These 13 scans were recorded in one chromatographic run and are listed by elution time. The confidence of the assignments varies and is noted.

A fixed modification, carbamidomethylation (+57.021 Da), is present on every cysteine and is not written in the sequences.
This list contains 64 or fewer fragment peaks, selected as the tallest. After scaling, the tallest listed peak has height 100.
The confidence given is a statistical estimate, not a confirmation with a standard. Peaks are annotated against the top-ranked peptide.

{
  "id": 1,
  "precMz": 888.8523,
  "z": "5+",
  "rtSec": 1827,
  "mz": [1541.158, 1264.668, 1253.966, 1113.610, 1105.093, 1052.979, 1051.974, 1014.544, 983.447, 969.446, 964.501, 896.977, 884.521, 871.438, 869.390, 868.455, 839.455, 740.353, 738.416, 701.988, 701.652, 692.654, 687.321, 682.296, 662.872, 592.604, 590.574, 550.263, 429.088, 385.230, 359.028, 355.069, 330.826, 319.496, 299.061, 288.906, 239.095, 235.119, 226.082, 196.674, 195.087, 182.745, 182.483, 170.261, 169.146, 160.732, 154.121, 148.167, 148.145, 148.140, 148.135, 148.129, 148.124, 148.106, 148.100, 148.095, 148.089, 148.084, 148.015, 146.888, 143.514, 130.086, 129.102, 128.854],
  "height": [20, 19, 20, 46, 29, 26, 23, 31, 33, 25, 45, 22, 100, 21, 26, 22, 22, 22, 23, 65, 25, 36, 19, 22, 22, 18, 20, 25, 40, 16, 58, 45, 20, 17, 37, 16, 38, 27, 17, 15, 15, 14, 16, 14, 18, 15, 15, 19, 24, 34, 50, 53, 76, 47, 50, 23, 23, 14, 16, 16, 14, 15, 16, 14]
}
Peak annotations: 884.521 y7, 1264.668 y10 +NHE, 964.501 y16++, 682.296 b6, 983.447 b18++, 1051.974 b19++ +H, 701.652 b19+++, 129.102 y1-H2O, 130.086 y1-NH3, 385.230 y6-H2O++
Sequence: WATHGEPSEVNAHPHVSEHIVVVHNGIIENHEPLREELK (confidence 0.60); other (confidence 0.40)

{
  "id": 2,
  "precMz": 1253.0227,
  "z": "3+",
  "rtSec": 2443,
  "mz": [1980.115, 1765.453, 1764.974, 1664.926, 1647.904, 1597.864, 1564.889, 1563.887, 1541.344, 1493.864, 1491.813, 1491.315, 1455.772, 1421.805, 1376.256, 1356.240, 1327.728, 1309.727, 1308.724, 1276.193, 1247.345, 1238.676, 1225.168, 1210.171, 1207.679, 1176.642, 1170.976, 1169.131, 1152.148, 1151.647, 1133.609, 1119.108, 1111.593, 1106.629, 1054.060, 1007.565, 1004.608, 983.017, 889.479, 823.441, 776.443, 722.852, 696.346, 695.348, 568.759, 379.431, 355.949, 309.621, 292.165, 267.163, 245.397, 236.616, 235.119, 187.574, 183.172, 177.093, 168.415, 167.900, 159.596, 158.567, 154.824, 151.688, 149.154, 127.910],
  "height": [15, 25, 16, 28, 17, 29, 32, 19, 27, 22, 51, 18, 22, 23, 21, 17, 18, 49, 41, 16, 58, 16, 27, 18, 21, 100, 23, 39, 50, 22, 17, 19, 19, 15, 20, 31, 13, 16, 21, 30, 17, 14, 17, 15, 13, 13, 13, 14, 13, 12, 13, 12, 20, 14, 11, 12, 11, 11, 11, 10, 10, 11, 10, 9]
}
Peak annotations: 695.348 y7, 823.441 y8 +K, 1007.565 y10 +LA, 1106.629 y11 +V, 1207.679 y12 +T, 1308.724 y13 +T, 1421.805 y14 +I, 1563.887 y16 +AA, 1664.926 y17 +T, 1980.115 y20 +TTL, 1151.647 y23++ +HGK, 1491.315 y30++, 1597.864 y32++ +NV, 1176.642 y35+++ +PHV, 776.443 b7, 1455.772 b14, 889.479 b17++ +HGK, 1225.168 b24++, 1647.904 y17-NH3, 1247.345 prec-NH3+++, 1152.148 y23++ isotope, 1309.727 y13 isotope, 1491.813 y30++ isotope, 1564.889 y16 isotope
Sequence: TKPHVNVGTIGHVDHGKTTLTAAITTVLAKTYGGAAR (confidence 0.90)
Theoretical neutral mass: 3756.0435 Da | Precursor error: +0.7 ppm | Bonds covered: 14 of 36 | Organism: Escherichia coli | Stretches of unproven order: T1-K2, P3-V5, N6-V7, G8-D14, H15-K17, T18-L20, L28-A29, T31-R37

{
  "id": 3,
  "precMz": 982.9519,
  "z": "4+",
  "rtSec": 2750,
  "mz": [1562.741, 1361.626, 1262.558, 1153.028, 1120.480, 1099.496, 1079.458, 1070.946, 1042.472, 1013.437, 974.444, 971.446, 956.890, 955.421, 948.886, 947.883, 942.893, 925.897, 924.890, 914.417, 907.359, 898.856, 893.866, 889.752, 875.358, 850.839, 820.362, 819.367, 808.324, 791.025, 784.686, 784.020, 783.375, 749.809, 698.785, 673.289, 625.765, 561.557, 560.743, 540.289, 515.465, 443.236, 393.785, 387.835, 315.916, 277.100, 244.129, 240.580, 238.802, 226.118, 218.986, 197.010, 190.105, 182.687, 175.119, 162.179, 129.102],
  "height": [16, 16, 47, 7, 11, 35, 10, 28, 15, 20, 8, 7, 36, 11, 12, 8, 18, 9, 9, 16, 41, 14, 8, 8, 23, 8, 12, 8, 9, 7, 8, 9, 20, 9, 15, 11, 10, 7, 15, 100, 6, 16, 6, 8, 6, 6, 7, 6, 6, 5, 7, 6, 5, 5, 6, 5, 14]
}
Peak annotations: 175.119 y1 +R, 443.236 y4 +PGN, 540.289 y5 +P, 783.375 y7 +NE, 914.417 y8 +M, 1042.472 y9 +Q, 1099.496 y10 +G, 1262.558 y11 +Y, 1361.626 y12 +V, 673.289 b6, 820.362 b7 +F, 1120.480 b9 +YH, 560.743 b9++, 698.785 b11++ +EM(+15.99), 907.359 b15++, 956.890 b16++ +V, 1013.437 b17++ +I, 1070.946 b18++ +D, 889.752 b23+++, 947.883 b16-H2O++, 244.129 int. DK
Sequence: TREGNDFYHEM(+15.99)TDSNVIDKVSLVYGQMNEPPGNR (confidence 0.99)
Theoretical neutral mass: 3927.7792 Da | Precursor error: -0.2 ppm | Bonds covered: 17 of 33 | Organism: Escherichia coli | Stretches of unproven order: T1-D6, Y8-H9, E10-M11, T12-N15, K19-L22, N28-E29, P31-N33

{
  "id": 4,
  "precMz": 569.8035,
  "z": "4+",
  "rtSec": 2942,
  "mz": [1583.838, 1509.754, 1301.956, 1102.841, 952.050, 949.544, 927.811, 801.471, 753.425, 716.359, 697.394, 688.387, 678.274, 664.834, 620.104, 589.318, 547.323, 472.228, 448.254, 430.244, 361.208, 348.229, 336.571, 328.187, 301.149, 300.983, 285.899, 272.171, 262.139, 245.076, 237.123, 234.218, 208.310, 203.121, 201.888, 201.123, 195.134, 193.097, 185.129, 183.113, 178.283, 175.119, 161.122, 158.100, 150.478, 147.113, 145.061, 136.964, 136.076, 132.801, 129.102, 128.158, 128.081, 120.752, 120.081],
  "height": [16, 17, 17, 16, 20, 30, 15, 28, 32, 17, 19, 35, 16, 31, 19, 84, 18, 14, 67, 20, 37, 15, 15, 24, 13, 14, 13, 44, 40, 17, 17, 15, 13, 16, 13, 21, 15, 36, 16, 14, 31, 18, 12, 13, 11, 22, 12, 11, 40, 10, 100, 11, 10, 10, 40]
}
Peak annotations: 147.113 y1 +K, 262.139 y2 +D, 361.208 y3 +V, 589.318 y5 +DL, 688.387 y6 +V, 801.471 y7 +L, 448.254 b4, 547.323 b5 +V, 664.834 b13++, 129.102 y1-H2O, 430.244 b4-H2O, 193.097 a2, 301.149 int. VSGG, 328.187 int. LVD, 120.081 immonium F, 136.076 immonium Y
Sequence: GYKVVSGGTDNHLFLVDLVDK (confidence 0.90)
Theoretical neutral mass: 2275.1848 Da | Precursor error: +0.0 ppm | Bonds covered: 9 of 20 | Organism: Escherichia coli | Stretches of unproven order: G1-V4, S6-L13, D17-L18

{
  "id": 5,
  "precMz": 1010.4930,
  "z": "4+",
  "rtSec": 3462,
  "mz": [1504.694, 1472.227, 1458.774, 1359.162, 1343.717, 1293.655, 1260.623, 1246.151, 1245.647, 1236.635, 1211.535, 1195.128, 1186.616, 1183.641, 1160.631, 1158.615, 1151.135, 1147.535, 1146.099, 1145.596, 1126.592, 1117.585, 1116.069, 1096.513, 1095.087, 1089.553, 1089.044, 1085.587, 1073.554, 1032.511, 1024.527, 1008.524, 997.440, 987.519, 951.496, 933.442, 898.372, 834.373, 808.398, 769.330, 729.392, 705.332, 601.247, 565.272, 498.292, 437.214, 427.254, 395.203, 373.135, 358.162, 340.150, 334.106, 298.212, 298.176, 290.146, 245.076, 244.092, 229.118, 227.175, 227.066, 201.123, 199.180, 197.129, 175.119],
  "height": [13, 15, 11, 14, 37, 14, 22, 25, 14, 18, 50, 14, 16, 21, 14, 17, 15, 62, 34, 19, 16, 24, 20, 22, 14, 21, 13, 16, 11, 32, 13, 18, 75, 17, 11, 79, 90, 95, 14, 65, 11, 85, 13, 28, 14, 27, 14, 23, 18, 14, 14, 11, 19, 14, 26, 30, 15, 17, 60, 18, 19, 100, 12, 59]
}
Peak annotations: 175.119 y1 +R, 290.146 y2 +D, 437.214 y3 +F, 565.272 y4 +Q, 769.330 y6 +GM(+15.99), 898.372 y7 +E, 997.440 y8 +V, 1096.513 y9 +V, 1211.535 y10 +D, 227.175 b2 +LI, 298.212 b3 +A, 427.254 b4 +E, 498.292 b5 +A, 987.519 b9, 729.392 b14++, 1293.655 b25++, 1472.227 b28++ +ELD, 705.332 y6-CH4SO, 834.373 y7-CH4SO, 933.442 y8-CH4SO, 1032.511 y9-CH4SO, 1147.535 y10-CH4SO, 1260.623 y11-CH4SO, 1504.694 y13-CH4SO, 199.180 a2, 334.106 int. AM(+15.99)D, 340.150 int. DEL-H2O, 358.162 int. DEL, 373.135 int. QDE
Sequence: LIAEAM(+15.99)DKVGKEGVITVEDGTGLQDELDVVEGM(+15.99)QFDR (confidence 0.90)
Theoretical neutral mass: 4037.9449 Da | Precursor error: -0.5 ppm | Bonds covered: 16 of 36 | Organism: Escherichia coli | Stretches of unproven order: M6-V9, G10-V14, I15-D25, E26-L27, G32-M33

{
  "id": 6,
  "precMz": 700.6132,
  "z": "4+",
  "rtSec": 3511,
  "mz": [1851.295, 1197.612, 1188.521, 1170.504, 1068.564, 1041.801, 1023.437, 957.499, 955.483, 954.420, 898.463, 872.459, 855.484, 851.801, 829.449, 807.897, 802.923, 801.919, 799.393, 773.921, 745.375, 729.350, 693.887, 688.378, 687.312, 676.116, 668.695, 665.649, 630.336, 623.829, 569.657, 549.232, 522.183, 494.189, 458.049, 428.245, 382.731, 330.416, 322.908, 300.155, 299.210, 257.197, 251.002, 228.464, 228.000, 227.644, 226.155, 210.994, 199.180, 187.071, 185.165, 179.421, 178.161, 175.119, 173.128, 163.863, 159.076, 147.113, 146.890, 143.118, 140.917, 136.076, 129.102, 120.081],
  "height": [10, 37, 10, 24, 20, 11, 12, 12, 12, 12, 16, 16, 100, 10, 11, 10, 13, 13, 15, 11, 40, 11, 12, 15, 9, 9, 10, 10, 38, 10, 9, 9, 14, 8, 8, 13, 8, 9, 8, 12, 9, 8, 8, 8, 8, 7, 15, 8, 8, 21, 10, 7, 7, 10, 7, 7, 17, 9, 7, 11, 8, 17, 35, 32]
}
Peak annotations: 175.119 y1 +R, 630.336 y5, 855.484 y7 +PK, 428.245 y7++, 623.829 y10++ +DYI, 745.375 y13++ +GAD, 801.919 y14++ +I, 187.071 b2 +GE, 799.393 b7, 898.463 b8 +V, 955.483 b9 +G, 1068.564 b10 +L, 1197.612 b11 +E, 159.076 a2, 226.155 int. PK, 300.155 int. GLE, 120.081 immonium F, 136.076 immonium Y
Sequence: GEEVDRIVGLEIGADDYIPKPFNPR (confidence 0.90)
Theoretical neutral mass: 2798.4239 Da | Precursor error: -0.1 ppm | Bonds covered: 11 of 24 | Organism: Escherichia coli | Stretches of unproven order: G1-E2, E3-I7, G13-D15, D16-I18, P19-K20, P21-P24

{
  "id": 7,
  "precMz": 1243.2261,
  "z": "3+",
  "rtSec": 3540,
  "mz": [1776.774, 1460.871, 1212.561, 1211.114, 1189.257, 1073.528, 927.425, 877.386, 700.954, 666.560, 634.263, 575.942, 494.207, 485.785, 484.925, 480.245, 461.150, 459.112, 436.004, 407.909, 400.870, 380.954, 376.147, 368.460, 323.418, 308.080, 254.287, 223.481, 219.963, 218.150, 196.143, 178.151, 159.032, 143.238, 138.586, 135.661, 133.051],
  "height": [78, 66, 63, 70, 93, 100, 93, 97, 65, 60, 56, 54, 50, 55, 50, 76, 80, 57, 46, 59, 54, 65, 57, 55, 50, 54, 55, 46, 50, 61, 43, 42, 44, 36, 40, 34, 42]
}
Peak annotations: 218.150 y2 +AK, 480.245 y4 +FD, 927.425 y8, 1212.561 y11 +GEV, 1776.774 y16, 1073.528 b11, 877.386 b17++, 461.150 int. TEDD
Sequence: AAAEGEM(+15.99)KGVLGYTEDDVVSTDFNGEVCTSVFDAK (confidence 0.60); other (confidence 0.40)

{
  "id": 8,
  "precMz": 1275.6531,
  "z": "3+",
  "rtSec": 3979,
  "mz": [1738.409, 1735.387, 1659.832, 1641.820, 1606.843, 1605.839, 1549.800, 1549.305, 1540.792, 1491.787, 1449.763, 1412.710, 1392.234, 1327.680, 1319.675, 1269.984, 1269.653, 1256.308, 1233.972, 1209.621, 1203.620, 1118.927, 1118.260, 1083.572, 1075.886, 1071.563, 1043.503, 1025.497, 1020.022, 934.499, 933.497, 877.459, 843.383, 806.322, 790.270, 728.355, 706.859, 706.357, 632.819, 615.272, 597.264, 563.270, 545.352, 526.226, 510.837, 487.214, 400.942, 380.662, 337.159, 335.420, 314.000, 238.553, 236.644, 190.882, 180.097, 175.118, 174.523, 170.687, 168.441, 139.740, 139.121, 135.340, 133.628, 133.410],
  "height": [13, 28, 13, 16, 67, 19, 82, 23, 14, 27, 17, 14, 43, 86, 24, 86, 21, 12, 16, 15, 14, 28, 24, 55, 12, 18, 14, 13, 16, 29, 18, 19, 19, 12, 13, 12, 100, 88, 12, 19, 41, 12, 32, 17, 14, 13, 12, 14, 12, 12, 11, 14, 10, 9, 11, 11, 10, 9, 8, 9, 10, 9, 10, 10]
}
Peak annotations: 175.118 y1 +R, 545.352 y4 +TIR, 706.357 y12++, 933.497 y16++, 1083.572 y19++ +KGD, 1327.680 y23++, 1491.787 y26++ +SLK, 1549.305 y27++ +D, 1605.839 y28++ +I, 615.272 b8, 728.355 b9 +I, 843.383 b10 +D, 1043.503 b12 +SL, 1659.832 b17, 1540.792 y27-NH3++, 526.226 b7-H2O, 597.264 b8-H2O, 1025.497 b12-H2O, 1641.820 b17-H2O, 1269.653 prec-H2O+++, 1269.984 prec-NH3+++, 706.859 y12++ isotope, 1549.800 y27++ isotope
Sequence: AGAGTDAAIDSLKPYLDKGDIIIDGGNTFFQDTIRR (confidence 0.90)
Theoretical neutral mass: 3823.9381 Da | Precursor error: -0.2 ppm | Bonds covered: 10 of 35 | Organism: Escherichia coli | Stretches of unproven order: A1-A8, S11-L12, P14-D17, K18-D20, I21-D24, G25-D32, T33-R35

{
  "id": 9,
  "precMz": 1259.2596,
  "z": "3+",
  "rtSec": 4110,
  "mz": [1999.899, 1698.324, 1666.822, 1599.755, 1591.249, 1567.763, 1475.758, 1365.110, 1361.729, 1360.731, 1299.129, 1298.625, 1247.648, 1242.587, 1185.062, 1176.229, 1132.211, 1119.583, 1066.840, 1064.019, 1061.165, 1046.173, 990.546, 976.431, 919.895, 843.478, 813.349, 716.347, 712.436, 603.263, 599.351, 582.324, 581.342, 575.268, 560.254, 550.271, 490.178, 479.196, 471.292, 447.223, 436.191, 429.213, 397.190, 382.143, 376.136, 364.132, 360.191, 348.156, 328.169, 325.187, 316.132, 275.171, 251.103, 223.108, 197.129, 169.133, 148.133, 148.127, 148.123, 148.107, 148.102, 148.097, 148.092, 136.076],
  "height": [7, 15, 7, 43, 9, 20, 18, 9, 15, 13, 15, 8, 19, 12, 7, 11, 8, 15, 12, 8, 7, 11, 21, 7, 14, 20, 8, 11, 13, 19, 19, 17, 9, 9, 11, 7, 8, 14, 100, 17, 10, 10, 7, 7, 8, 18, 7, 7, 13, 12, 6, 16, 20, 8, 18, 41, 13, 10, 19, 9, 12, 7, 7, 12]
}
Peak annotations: 275.171 y3 +GAK, 471.292 y5 +PV, 599.351 y6 +Q, 712.436 y7 +I, 843.478 y8 +M, 990.546 y9 +F, 1119.583 y10 +E, 1247.648 y11 +Q, 1360.731 y12 +I, 1475.758 y13 +D, 1185.062 y22++, 1298.625 y24++ +IN, 1599.755 y29++, 1132.211 y31+++ +PV, 251.103 b2 +YS, 382.143 b3 +M, 479.196 b4 +P, 582.324 y6-NH3, 1567.763 y29-CH4SO++, 1591.249 y29-NH3++, 364.132 b3-H2O, 560.254 b5-H2O, 223.108 a2, 169.133 int. PV-CO, 197.129 int. PV, 316.132 int. SMP, 325.187 int. QPV, 328.169 int. MPV, 376.136 int. PMM(+15.99), 490.178 int. PMM(+15.99)N, 603.263 int. PMM(+15.99)NI, 716.347 int. PMM(+15.99)NII, 136.076 immonium Y, 1299.129 y24++ isotope, 1361.729 y12 isotope
Sequence: YSMPVPMM(+15.99)NIINGGEHADNNVDIQEFMIQPVGAK (confidence 0.45); YSMPVPM(+15.99)MNIINGGEHADNNVDIQEFMIQPVGAK (confidence 0.40)
Organism: Escherichia coli

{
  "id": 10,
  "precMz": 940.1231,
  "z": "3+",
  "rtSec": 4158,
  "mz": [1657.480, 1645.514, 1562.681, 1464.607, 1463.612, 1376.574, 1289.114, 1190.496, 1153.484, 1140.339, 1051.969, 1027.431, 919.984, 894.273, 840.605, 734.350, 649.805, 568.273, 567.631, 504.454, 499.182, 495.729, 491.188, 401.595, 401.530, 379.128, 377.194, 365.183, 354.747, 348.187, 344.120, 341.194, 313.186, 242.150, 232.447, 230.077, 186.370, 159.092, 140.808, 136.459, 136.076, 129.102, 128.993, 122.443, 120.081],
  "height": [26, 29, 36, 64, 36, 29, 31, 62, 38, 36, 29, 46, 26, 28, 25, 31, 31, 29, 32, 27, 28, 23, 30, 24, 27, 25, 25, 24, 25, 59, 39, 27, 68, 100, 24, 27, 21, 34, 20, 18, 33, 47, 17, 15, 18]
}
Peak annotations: 348.187 y3 +SNK, 568.273 y5 +GY, 1027.431 y9, 1190.496 y10 +Y, 1376.574 y11 +W, 1463.612 y12 +S, 1562.681 y13 +V, 1289.114 y22++, 242.150 b3 +AGI, 313.186 b4 +A, 129.102 y1-H2O, 344.120 int. NDN, 491.188 int. NDNF, 120.081 immonium F, 136.076 immonium Y, 159.092 immonium W, 1464.607 y12 isotope
Sequence: AGIALNDNFVKLVSWYDNETGYSNK (confidence 0.90)
Theoretical neutral mass: 2817.3610 Da | Precursor error: -4.8 ppm | Bonds covered: 9 of 24 | Organism: Escherichia coli | Stretches of unproven order: A1-I3, L5-L12, D17-T20, G21-Y22, S23-K25

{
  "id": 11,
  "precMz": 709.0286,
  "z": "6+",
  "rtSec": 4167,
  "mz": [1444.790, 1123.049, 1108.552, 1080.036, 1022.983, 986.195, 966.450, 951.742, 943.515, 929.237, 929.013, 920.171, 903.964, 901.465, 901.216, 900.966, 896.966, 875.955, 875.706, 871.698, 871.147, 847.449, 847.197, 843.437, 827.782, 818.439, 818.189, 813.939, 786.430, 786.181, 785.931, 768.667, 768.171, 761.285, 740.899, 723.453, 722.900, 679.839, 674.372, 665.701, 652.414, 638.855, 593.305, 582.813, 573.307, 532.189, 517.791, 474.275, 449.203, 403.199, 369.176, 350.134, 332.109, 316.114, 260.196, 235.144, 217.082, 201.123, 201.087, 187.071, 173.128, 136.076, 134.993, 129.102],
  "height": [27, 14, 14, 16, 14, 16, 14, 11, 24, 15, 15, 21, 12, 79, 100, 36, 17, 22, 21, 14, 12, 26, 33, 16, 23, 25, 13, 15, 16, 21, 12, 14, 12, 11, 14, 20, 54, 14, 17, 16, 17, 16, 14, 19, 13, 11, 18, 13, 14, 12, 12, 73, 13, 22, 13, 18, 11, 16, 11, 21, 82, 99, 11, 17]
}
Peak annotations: 260.196 y2 +LK, 652.414 y6, 723.453 y7 +A, 474.275 y9++ +SH, 517.791 y10++ +S, 638.855 y12++ +LE, 674.372 y13++ +A, 1444.790 y14 +P, 722.900 y14++, 929.013 y18++, 827.782 y23+++, 986.195 y27+++, 187.071 b2 +AD, 350.134 b3 +Y, 449.203 b4 +V, 129.102 y1-H2O, 573.307 y11-H2O++, 316.114 int. DEA, 332.109 int. TDD, 136.076 immonium Y
Sequence: ADYVSITDDEALEAFKTLCLHEGIIPALESSHALAHALK (confidence 0.90)
Theoretical neutral mass: 4248.1413 Da | Precursor error: -3.1 ppm | Bonds covered: 14 of 38 | Organism: Escherichia coli | Stretches of unproven order: A1-D2, S5-L12, E13-K16, T17-H21, E22-I25, L28-E29, S31-H32, L34-A37, L38-K39

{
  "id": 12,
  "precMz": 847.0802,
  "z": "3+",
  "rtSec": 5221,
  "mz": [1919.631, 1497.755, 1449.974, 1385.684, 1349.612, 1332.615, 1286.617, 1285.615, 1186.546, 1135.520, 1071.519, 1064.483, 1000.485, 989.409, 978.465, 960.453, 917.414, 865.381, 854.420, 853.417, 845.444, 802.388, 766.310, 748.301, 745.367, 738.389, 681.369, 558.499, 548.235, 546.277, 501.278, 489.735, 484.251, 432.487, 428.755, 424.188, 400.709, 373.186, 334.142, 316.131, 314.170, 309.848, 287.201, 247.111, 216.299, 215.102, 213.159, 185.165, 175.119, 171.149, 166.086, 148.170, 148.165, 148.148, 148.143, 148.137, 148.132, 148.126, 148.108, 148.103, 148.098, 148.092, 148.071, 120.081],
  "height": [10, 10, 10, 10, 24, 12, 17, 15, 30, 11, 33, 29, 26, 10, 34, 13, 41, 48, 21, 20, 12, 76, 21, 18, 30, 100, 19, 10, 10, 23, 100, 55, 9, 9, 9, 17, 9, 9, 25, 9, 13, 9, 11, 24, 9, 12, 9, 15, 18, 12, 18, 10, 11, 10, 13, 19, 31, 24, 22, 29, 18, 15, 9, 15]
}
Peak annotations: 175.119 y1 +R, 501.278 y4 +PQT, 745.367 y6 +PM(+15.99), 373.186 y6++, 802.388 y7 +G, 917.414 y8 +D, 1064.483 y9 +F, 1135.520 y10 +A, 1349.612 y12 +VD, 247.111 b2 +VM(+15.99), 334.142 b3 +S, 766.310 b7, 865.381 b8 +V, 978.465 b9 +L, 484.251 y4-NH3, 681.369 y6-CH4SO, 738.389 y7-CH4SO, 853.417 y8-CH4SO, 1000.485 y9-CH4SO, 1071.519 y10-CH4SO, 1186.546 y11-CH4SO, 1285.615 y12-CH4SO, 316.131 b3-H2O, 748.301 b7-H2O, 960.453 b9-H2O, 185.165 int. VL-CO, 213.159 int. VL, 215.102 int. VD, 314.170 int. VVD, 120.081 immonium F, 854.420 y8-CH4SO isotope, 1286.617 y12-CH4SO isotope
Sequence: VM(+15.99)SMVDSVLLVVDAFDGPM(+15.99)PQTR (confidence 0.99)
Theoretical neutral mass: 2538.2168 Da | Precursor error: +0.8 ppm | Bonds covered: 13 of 22 | Organism: Escherichia coli | Stretches of unproven order: V1-M2, M4-S7, L10-V11, V12-D13, P18-M19, P20-T22

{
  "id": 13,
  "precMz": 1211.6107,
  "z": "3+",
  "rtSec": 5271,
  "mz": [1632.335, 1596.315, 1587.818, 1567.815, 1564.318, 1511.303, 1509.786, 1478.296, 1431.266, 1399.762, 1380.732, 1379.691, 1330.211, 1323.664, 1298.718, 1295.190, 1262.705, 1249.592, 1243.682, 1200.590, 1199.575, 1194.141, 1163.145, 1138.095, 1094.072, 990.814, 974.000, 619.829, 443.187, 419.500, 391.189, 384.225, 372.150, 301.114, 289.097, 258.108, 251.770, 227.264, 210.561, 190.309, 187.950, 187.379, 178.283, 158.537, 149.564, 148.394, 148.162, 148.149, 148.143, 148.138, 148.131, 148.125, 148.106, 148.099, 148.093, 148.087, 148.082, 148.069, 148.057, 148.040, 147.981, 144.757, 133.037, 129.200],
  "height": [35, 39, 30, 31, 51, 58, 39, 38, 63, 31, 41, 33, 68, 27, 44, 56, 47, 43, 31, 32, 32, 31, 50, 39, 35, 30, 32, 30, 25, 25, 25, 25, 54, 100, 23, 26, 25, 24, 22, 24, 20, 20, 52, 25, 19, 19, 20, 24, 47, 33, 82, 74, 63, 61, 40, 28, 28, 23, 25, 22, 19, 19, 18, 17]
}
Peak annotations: 1249.592 y12, 1194.141 y23++, 1243.682 y24++ +V, 1509.786 y30++, 301.114 b3 +AND, 372.150 b4 +A, 443.187 b5 +A
Sequence: ANDAAGDGTTTATVLAQAIITEGLKAVAAGM(+15.99)NPM(+15.99)DLK (confidence 0.60); other (confidence 0.40)

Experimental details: The sample is from Escherichia coli. E. coli K-12 lysate SEC-fractionated, crosslinked with DSS, pooled, reduced/alkylated, LysC/trypsin digested, SCX and hSAX fractionated; nano-RP C18 50 cm LC, Q Exactive HF (or Fusion Lumos), top10 stepped-HCD, precursors z=3-6. Sample conditions: material: Fanconi anaemia monoubiquitin ligase complex; extract: SCX fractionation; fraction: SCX 25 to 28. Digest: trypsin.